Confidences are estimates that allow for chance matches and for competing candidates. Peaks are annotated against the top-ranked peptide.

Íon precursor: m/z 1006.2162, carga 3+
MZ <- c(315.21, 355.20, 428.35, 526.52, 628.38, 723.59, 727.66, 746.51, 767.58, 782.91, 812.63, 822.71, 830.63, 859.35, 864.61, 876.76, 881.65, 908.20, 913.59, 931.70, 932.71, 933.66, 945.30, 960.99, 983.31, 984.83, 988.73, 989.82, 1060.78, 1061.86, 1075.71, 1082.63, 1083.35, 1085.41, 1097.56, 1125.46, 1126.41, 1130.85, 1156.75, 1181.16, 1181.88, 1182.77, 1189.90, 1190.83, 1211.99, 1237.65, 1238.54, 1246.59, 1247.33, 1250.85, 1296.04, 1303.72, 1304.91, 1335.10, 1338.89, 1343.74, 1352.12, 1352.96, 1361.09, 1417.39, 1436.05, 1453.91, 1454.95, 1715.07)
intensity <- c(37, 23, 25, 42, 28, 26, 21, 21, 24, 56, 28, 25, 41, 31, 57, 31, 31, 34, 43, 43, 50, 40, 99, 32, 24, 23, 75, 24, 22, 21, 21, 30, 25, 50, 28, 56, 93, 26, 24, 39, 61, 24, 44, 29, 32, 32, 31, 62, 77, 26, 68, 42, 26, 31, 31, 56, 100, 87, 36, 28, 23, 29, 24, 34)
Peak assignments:
* 315.21 = y3 +PAK
* 428.35 = y4 +I
* 932.71 = y9
* 1060.78 = y10 +K
* 1303.72 = y12 +NE
* 782.91 = y14(2+) +FI
* 960.99 = y17(2+) +IQD
* 1246.59 = y22(2+)
* 1296.04 = y23(2+) +V
* 864.61 = y23(3+)
* 945.30 = y25(3+) +IE
* 526.52 = b5
* 767.58 = b7 +LQ
* 1097.56 = b10 +SKD
* 1338.89 = b12 +IQ
* 1453.91 = b13 +D
* 727.66 = b13(2+)
* 1181.88 = b20(2+)
* 1352.12 = b24(2+)
* 1436.05 = b26(2+) +PA
* 1189.90 = y11 or y21(2+)
* 1304.91 = y12+i
* 1454.95 = b13+i
Peptide: ALIEVLQSKDIQDFINEKYNGAVIPAK
Reliability: 0.99
Elemental formula: C137H222N34O42; Precursor mass error: -0.4 ppm; Bond coverage: 14 of 26; Protein match: Lipoprotein (NWMN_0782, A0A0H3K6X5); Organism: Staphylococcus aureus; Order taken from the database: A1-L2, I3-E4, L6-Q7, S8-D10, I11-Q12, F14-I15, N16-E17, Y19-N20, G21-V23, P25-A26

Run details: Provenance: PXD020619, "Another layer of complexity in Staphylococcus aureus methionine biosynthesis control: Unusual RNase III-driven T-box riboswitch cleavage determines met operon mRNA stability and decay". Taxon: Staphylococcus aureus subsp. aureus str. Newman. The digest was prepared with trypsin. MS2 resolution: low (0.5 m/z tolerance).